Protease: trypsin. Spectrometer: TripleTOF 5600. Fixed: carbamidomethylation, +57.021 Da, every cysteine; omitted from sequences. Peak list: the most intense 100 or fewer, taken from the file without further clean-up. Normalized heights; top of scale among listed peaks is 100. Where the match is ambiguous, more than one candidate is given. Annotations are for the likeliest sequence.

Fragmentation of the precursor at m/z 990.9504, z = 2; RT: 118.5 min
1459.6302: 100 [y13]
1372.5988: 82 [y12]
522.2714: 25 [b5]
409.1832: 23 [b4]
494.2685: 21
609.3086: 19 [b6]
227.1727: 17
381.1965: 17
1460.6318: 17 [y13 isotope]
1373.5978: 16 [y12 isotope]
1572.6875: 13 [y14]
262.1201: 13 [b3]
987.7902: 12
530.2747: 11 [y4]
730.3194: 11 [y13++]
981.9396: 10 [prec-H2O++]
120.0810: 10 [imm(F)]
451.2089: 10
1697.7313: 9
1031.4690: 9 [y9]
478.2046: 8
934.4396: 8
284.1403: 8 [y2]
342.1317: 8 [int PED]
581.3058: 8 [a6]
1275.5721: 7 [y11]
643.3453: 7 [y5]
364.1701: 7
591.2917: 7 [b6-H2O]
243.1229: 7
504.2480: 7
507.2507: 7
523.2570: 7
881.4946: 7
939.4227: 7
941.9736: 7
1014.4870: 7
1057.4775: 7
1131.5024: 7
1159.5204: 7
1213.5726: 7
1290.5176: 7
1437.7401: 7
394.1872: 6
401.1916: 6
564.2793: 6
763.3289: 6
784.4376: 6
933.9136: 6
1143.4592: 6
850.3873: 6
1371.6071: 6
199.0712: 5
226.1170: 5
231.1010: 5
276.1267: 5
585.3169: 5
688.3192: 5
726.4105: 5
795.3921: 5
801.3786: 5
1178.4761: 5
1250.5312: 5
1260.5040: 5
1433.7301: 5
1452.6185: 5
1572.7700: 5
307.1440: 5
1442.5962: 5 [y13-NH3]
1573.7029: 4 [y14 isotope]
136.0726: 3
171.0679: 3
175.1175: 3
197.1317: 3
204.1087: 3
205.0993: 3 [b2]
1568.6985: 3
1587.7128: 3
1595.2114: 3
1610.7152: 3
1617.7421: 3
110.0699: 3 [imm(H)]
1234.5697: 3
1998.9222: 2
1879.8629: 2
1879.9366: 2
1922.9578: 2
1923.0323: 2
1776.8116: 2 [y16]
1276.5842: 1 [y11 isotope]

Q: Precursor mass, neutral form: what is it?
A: Multiplying (m/z − 1.00728) by 2 gives a neutral mass of 1979.886 Da.

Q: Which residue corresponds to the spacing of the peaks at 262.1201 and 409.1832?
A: gap=147.0631; residue=phenylalanine (F); residue mass=147.0684

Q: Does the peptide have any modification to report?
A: No, none.

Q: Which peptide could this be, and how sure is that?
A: GFGFISPEDGSEDLFVHQ (near certain)

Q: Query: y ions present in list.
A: y2, y4, y5, y9, y11, y12, y13, y14 and y16.

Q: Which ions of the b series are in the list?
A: b2, b3, b4, b5 and b6.

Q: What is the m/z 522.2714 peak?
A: The m/z 522.2714 peak is b5, meaning the first 5 residues (GFGFI), charge 1+.